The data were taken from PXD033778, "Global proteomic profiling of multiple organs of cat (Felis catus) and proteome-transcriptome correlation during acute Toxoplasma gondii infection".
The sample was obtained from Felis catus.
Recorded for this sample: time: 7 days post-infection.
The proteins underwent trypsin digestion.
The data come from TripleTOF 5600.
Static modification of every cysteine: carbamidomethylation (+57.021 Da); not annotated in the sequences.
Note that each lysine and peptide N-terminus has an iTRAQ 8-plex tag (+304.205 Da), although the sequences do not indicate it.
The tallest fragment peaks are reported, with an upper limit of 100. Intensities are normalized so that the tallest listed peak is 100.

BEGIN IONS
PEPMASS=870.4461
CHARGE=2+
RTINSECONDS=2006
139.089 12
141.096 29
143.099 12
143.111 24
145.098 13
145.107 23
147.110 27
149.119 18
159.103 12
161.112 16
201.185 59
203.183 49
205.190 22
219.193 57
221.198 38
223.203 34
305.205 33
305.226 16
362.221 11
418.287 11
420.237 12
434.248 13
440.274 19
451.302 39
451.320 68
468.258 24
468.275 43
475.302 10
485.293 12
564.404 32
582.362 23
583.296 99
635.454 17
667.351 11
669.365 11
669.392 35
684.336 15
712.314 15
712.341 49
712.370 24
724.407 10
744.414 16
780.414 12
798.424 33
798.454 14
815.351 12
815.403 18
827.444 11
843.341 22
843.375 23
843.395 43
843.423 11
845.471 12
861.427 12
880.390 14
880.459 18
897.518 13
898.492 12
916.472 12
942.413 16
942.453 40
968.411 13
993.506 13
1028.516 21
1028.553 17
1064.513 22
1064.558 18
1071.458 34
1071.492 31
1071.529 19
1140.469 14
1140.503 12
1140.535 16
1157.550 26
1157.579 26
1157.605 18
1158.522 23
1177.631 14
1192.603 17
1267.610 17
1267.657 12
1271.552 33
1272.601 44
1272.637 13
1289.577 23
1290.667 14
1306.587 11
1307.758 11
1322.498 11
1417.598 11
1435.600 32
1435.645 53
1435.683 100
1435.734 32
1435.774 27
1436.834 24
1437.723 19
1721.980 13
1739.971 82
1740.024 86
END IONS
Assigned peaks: 440.274 [a(1)], 451.320 [y(1)], 468.275 [b(1)], 582.362 [y(2)], 583.296 [b(2)], 669.392 [y(3)], 712.341 [b(3)], 780.414 [y(4)-H2O], 798.424 [y(4)], 843.395 [b(4)], 861.427 [p-H2O++], 880.459 [y(5)-NH3], 897.518 [y(5)], 942.453 [b(5)], 1028.553 [y(6)], 1071.492 [b(6)], 1140.503 [b(7)-H2O], 1157.579 [y(7)], 1158.522 [b(7)], 1271.552 [b(8)-H2O], 1272.601 [y(8)], 1289.577 [b(8)]
Proposed peptide: YDEMVESMK (0.90)
Modifications: only the fixed ones
Elemental formula: C61[13C]14H122N16[15N]2O24S2
Calculated monoisotopic mass: 1738.8731 Da
Precursor error: +2.6 ppm
Protein's organism: Felis catus
Measured neutral mass: 1738.878 Da
Residues whose order the peaks leave open: none